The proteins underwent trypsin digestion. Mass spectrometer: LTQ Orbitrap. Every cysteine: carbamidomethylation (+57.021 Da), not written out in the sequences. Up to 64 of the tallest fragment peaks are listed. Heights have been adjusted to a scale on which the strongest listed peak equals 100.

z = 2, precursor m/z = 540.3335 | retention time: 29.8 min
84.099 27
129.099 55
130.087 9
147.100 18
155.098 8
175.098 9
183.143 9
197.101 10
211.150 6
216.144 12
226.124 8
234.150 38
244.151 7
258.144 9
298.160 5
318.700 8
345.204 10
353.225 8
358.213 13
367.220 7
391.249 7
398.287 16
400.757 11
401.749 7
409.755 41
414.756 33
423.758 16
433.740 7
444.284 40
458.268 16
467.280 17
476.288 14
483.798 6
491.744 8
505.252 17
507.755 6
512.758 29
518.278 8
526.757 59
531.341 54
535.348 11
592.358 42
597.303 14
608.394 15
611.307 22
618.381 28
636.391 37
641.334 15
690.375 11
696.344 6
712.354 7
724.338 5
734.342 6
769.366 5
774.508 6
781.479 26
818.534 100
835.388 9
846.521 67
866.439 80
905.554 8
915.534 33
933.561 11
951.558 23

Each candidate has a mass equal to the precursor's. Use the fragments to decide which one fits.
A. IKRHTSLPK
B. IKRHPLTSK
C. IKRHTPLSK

C, sequence IKRHTPLSK. Compare the matched b and y ions: 8 for A, 6 for B and 10 for C.

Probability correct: 99%
Ions assigned: 818.534 (a7+), 846.521 (b7+), 531.341 (precursor-H2O++), 444.284 (y4+), 636.391 (b5+), 414.756 (b7-H2O++), 618.381 (b5-H2O+), 467.280 (b8++), 398.287 (b3+), 608.394 (a5+), 933.561 (b8+), 535.348 (b4+), 130.087 (y1-NH3+), 318.700 (b5++), 367.220 (b6++), 483.798 (y8++)